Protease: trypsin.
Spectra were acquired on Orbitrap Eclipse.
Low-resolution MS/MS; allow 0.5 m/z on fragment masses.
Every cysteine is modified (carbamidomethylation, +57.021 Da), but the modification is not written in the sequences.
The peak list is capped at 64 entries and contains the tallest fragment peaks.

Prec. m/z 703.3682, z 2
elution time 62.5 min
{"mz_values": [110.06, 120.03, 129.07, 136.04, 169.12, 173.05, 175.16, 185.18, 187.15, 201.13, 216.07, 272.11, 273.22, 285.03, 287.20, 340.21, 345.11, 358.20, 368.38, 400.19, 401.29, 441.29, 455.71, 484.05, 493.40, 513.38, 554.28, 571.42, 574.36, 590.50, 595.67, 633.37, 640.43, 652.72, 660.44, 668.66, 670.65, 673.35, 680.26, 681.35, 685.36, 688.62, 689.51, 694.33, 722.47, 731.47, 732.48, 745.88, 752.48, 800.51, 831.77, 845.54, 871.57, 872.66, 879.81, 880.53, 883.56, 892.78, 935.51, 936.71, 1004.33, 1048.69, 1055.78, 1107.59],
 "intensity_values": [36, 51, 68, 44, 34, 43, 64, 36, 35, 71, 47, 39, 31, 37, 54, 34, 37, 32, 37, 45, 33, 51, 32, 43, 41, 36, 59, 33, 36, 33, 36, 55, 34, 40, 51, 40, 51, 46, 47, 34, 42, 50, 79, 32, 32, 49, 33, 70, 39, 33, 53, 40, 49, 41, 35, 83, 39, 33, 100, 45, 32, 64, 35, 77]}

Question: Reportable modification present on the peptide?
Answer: Yes: oxidation on M10.

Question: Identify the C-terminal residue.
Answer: R (arginine).

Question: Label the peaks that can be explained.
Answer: 120.03 is immonium F | 175.16 is y1 | 216.07 is b2 | 272.11 is y2 | 287.20 is b3 | 340.21 is b4-H2O | 358.20 is b4 | 660.44 is y5 | 694.33 is prec-H2O++ | 731.47 is y6 | 935.51 is y8 | 936.71 is y8 isotope | 1048.69 is y9

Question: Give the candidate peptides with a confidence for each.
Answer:
1) TNAALGFAQM[+15.9949]LPR (0.99)

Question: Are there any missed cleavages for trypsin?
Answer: Missed sites: 0.

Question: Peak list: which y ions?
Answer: y1, y2, y5, y6, y8 and y9.